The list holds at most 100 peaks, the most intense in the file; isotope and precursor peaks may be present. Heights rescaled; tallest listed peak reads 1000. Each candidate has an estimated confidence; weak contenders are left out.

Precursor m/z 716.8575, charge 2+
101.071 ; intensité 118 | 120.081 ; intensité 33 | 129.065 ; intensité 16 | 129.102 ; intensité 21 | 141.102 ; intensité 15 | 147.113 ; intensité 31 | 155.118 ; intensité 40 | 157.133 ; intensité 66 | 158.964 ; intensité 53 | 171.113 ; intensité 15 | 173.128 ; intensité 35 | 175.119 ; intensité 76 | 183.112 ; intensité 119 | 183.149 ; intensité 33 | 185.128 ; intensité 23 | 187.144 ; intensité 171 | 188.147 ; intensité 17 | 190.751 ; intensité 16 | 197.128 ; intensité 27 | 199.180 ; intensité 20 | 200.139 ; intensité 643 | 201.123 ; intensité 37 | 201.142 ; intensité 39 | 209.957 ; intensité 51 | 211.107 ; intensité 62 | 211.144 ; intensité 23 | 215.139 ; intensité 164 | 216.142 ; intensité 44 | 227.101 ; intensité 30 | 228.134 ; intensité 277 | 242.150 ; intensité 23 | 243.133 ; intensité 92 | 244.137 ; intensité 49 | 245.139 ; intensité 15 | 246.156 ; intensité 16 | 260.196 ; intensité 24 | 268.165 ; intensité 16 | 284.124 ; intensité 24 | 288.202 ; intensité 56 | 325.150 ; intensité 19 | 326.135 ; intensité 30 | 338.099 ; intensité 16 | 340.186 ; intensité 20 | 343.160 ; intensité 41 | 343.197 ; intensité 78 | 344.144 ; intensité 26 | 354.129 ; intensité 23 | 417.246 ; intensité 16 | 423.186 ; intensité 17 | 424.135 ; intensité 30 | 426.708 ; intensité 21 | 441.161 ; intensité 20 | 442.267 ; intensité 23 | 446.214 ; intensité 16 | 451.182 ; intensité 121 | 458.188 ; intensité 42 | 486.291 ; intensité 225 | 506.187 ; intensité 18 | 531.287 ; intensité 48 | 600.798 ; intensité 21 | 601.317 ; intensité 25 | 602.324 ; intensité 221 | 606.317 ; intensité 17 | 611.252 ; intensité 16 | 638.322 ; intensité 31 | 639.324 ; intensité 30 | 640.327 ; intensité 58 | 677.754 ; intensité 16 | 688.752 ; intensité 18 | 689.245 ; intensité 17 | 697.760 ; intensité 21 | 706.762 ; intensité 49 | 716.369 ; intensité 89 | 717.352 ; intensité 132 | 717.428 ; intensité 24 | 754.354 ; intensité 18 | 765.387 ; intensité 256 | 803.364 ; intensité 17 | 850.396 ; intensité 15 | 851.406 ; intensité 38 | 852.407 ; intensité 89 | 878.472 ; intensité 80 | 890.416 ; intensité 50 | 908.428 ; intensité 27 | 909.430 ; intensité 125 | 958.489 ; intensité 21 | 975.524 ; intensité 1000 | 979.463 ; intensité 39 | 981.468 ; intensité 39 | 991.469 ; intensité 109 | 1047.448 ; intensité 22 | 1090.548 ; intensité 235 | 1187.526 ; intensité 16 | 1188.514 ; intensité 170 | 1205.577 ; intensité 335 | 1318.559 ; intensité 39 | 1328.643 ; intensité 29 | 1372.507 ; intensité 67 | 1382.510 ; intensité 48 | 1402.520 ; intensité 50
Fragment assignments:
ion	m/z
y1	175.119
y2	288.202
y3	417.246
y4	531.287
y5	602.324
y6	765.387
y7	878.472
y8	975.524
y9	1090.548
y10	1205.577
b2	228.134
b3	343.160
b4	458.188
y8-NH3	958.489
b2-NH3	211.107
b3-H2O	325.150
b3-NH3	326.135
b4-NH3	441.161
a2	200.139
int(PL-CO)	183.149
int(PL)	211.144
int(EL-CO)	215.139
int(EL)	243.133
int(LDD)	344.144
a2 iso1	201.142
int(EL-CO) iso1	216.142
Likeliest peptide: NLDDPLYANELR 99%
Mods: none | Mass error: +0.7 ppm | Matched intensity: 54% | Cleavages seen: 10 of 11 | Species: Candidatus Nitrosocaldus | Observed mass: 1431.700 Da | Order not shown by the fragments: N1-L2

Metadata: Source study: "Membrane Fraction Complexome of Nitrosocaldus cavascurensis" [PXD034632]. Sampled organism(s): Candidatus Nitrosocaldus cavascurensis. Enzyme used for proteolysis: trypsin. Measurements were performed with Q Exactive HF as the instrument. Note that fragments of known charge are reported as if singly charged.